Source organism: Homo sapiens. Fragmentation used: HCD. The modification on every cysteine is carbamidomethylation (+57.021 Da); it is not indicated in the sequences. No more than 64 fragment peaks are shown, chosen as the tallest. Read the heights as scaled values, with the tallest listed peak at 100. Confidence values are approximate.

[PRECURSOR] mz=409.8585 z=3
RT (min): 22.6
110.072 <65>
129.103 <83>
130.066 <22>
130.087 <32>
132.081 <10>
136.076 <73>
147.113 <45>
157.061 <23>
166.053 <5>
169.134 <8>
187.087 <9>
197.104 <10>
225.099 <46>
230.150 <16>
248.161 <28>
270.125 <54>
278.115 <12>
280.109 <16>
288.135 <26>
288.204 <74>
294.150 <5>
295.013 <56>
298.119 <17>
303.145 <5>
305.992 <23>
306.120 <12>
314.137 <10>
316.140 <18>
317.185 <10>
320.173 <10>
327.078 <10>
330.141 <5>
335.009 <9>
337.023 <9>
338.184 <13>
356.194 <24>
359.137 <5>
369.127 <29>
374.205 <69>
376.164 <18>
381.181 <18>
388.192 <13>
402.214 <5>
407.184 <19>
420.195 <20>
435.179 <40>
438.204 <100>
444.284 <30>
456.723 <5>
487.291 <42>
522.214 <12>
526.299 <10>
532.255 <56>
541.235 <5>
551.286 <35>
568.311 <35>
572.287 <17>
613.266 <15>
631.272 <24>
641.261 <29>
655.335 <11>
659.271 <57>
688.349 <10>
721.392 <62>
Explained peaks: y1+ +K (147.113), y2+ +M(ox) (294.150), y3+ +S (381.181), y4+ +G (438.204), y5+ +L (551.286), y6+ +H (688.349), y7++ +S (388.192), y8++ +H (456.723), b9++ (541.235), y1-H2O+ (129.103), y1-NH3+ (130.087), y2-CH4SO+ (230.150), y3-CH4SO+ (317.185), y4-CH4SO+ (374.205), y4-H2O+ (420.195), y5-CH4SO+ (487.291), y7-CH4SO++ (356.194), b2-H2O+ (298.119), b3-H2O+ (435.179), b4-H2O+ (522.214), b5-H2O+ (659.271), b5-H2O++ (330.141), a2+ (288.135), int SHL-H2O (320.173), int SHL (338.184), imm. H (110.072)
Proposed sequence: EWHSHLGSM(ox)K
Match confidence: almost certain, 99%
Calculated monoisotopic mass: 1226.5502 Da
Precursor error: +2.8 ppm
Organism: Homo sapiens